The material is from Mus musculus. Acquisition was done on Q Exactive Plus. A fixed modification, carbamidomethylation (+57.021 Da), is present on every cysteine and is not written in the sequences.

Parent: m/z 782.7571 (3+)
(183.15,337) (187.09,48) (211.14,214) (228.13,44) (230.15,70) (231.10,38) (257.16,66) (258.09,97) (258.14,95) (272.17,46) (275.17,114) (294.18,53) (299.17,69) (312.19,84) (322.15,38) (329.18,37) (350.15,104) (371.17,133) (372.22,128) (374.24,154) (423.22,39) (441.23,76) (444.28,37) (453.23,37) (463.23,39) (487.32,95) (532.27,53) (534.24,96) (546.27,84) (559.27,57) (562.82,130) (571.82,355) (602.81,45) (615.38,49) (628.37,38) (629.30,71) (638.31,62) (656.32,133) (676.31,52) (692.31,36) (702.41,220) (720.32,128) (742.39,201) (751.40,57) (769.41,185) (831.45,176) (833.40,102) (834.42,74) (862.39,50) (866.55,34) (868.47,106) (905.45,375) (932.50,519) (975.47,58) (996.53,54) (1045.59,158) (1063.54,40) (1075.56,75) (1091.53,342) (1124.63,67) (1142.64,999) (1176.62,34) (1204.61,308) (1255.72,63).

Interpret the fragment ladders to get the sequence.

The precursor ion at m/z 782.7571 carries charge 3+, so its neutral mass is 2345.249 Da.

Reading from the C-terminal end, the y series starts at water plus a proton (19.018):
y2 275.17: +256.15 = perhaps K + Q (order unknown)
y3 374.24: +99.07 = V
y4 487.32: +113.08 = L/I
y5 615.38: +128.06 = Q
y6 702.41: +87.03 = S
y7 831.45: +129.04 = E
y8 932.50: +101.05 = T
y9 1045.59: +113.09 = L/I
y10 1142.64: +97.05 = P
y11 1255.72: +113.08 = L/I
MH+ minus the last y ion: 1090.54 = a gap that this step does not resolve

b-ion ladder, read starting at the N-terminus, from a single proton (1.007):
b2 230.15: +229.14 = perhaps K + T (order unknown)
b4 372.22: +142.07 = a gap consistent with A + A
b6 629.30: +257.08 = perhaps C(+57.02) + P (order unknown)
b7 742.39: +113.09 = L/I
b8 905.45: +163.06 = Y
b9 1091.53: +186.08 = W
b10 1204.61: +113.08 = L/I

That gives <229.14><142.07><257.08>LYWLPLTESQLV<256.15>; these steps do not settle the rest. Any L could be I.

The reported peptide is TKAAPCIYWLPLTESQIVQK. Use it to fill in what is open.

The gap of 229.14 is TK, calculated 229.143.
The gap of 142.07 is AA, calculated 142.074.
The gap of 257.08 is PC(cam), calculated 257.083.
The gap of 256.15 is QK, calculated 256.154.
The whole peptide comes to 2345.245 Da, against 2345.249 measured.

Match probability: 99%
Fragment ions:
mz,ion
183.15,internal LP-CO
211.14,internal LP
228.13,internal VQ
230.15,b2+
231.10,internal TE
257.16,y2-H2O+
258.09,internal PC
258.14,y2-NH3+
275.17,y2+
294.18,internal PLT-H2O
312.19,internal PLT
322.15,internal YW-CO
329.18,internal SQI
350.15,internal YW
371.17,internal PCI
372.22,b4+
374.24,y3+
441.23,internal PLTE
453.23,b8++
463.23,internal IYW
487.32,y4+
534.24,internal PCIY
546.27,b9++
562.82,y10-H2O++
571.82,y10++
602.81,b10++
615.38,y5+
628.37,y11++
629.30,b6+
656.32,internal PLTESQ
702.41,y6+
720.32,internal PCIYW
742.39,b7+
831.45,y7+
833.40,internal PCIYWL
905.45,b8+
932.50,y8+
1045.59,y9+
1063.54,a9+
1091.53,b9+
1124.63,y10-H2O+
1142.64,y10+
1176.62,a10+
1204.61,b10+
1255.72,y11+